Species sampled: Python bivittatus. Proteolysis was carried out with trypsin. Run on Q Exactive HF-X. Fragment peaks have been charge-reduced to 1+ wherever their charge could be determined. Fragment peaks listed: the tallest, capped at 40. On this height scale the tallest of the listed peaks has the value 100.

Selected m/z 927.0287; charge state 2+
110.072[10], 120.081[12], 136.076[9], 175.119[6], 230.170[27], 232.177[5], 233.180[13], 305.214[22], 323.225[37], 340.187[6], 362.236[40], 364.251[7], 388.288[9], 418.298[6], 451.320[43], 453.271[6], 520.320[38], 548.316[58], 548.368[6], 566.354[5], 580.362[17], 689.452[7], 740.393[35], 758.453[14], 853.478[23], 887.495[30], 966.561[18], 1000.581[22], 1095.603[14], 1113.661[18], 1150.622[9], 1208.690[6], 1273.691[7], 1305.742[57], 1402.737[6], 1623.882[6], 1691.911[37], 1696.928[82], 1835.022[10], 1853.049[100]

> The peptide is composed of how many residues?
Peptide length = 10 residues.

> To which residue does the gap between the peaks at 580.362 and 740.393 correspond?
They sit 160.031 apart, and that matches cysteine (C) with carbamidomethylation (residue mass 160.031).

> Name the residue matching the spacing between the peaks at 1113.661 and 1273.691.
Subtraction gives 160.030, which matches the residue mass of cysteine (C) with carbamidomethylation (160.031).

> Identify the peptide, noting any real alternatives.
[+304.2071]-GWPLELLC[+57.0215]EK[+304.2071]
Assignment confidence: high

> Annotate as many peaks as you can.
cleaved tag (305.214), internal-PLE (340.187), b1 (362.236), y1 (451.320), internal-PLEL (453.271), a2 (520.320), b2 (548.316), internal-PLELL (566.354), y2 (580.362), y3 (740.393), b4 (758.453), y4 (853.478), b5 (887.495), y5 (966.561), b6 (1000.581), y6 (1095.603), b7 (1113.661), y7 (1208.690), b8 (1273.691), y8 (1305.742), b9 (1402.737), precursor (1853.049)

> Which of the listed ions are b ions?
b1, b2, b4, b5, b6, b7, b8 and b9.